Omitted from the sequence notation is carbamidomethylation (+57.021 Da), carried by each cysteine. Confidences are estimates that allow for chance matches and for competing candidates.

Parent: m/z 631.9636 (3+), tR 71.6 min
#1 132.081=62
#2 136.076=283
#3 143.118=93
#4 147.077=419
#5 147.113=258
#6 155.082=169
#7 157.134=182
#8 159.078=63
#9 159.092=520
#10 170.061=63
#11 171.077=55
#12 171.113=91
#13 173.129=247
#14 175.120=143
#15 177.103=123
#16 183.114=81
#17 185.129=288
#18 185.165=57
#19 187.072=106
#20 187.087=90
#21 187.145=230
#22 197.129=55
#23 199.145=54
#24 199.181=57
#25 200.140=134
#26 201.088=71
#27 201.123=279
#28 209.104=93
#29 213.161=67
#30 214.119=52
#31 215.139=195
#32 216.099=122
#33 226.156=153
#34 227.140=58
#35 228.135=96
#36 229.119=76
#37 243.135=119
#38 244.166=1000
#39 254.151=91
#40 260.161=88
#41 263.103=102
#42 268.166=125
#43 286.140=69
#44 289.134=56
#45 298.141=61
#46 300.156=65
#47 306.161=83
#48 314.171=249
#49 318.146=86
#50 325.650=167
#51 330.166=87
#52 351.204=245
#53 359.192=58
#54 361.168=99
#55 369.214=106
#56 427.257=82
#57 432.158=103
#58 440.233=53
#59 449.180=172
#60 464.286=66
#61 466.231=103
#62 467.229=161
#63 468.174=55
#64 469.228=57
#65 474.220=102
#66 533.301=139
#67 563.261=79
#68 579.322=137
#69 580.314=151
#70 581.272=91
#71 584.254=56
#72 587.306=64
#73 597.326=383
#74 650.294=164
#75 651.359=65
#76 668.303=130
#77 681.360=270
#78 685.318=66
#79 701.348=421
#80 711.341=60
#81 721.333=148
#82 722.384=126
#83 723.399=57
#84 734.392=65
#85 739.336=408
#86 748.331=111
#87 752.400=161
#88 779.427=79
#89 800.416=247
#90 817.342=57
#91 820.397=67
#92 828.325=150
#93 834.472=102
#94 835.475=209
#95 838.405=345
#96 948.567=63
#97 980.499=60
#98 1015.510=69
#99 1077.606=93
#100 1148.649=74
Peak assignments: 147.113: y1 +K, 244.166: y2 +P, 359.192: y3 +D, 474.220: y4 +D, 587.306: y5 +L, 701.348: y6 +N, 800.416: y7 +V, 1015.510: y9 +SQ, 187.072: b2 +EG, 300.156: b3 +I, 748.331: b6 +WFD, 226.156: y2-H2O, 227.140: y2-NH3, 159.078: a2, 449.180: internal-WFD, 159.092: immonium W
Likeliest peptide: EGIWFDMSQVNLDDPK - 99%
Calculated monoisotopic mass: 1892.8615 Da
Intensity explained: 25%
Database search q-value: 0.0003
Precursor neutral mass: 1892.869 Da
Probable second peptide in the scan: HADGSISAVPGLTLDISLQ, charge 3, m/z 632.01; its peaks: 147.077: y1, 209.104: b2, 260.161: y2, 581.272: b6, 668.303: b7, 739.336: b8, 838.405: b9

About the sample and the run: Peptides were generated by digestion with trypsin. Tandem mass spectra were obtained by HCD.